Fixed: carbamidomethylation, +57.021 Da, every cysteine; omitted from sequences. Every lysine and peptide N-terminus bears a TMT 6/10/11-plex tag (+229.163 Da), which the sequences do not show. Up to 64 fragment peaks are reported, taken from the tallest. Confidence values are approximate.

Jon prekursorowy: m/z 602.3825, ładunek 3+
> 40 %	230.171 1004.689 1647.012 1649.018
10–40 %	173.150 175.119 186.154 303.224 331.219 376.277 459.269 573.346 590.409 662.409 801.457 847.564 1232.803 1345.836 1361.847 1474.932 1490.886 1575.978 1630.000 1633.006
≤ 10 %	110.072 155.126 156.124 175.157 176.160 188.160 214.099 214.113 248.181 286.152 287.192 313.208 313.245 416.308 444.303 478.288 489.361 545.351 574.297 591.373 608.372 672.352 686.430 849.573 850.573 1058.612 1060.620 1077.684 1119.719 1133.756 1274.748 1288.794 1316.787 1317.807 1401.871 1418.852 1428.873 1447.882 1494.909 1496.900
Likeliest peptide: TIELDGKTIK - secure
Modified residues: only the fixed ones
Formula: C73[13C]12H148N15[15N]3O23
Observed mass: 1804.126 Da
Residues the ladder does not order: G6-K7
Peak assignments: cleaved tag 230.171, y5 1004.689, b5 801.457, b1 331.219, y1 376.277, b3 573.346, a1 303.224, y3 590.409, y8 1361.847, y9 1474.932, y7 1232.803, b2 444.303, y6 1119.719, y2 489.361, y3-NH3(2+) 287.192, b8 1316.787, a2 416.308, b4 686.430, a3 545.351, b7(2+) 608.372, a8 1288.794

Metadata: In terms of species, the sample is from Homo sapiens. Sample conditions: strain: iPSC line with NKX2-1 GFP and SFTPC tdTomato reporters; material: iPSC-derived alveolar epithelial type 2 cells; genotype: doxycycline-inducible KRAS G12D in AAVS1; extract: whole proteome; tmt mix: doxycycline vs vehicle. Proteolysis: trypsin. Acquisition was done on Q Exactive HF-X. Fragment peaks have been charge-reduced to 1+ wherever their charge could be determined.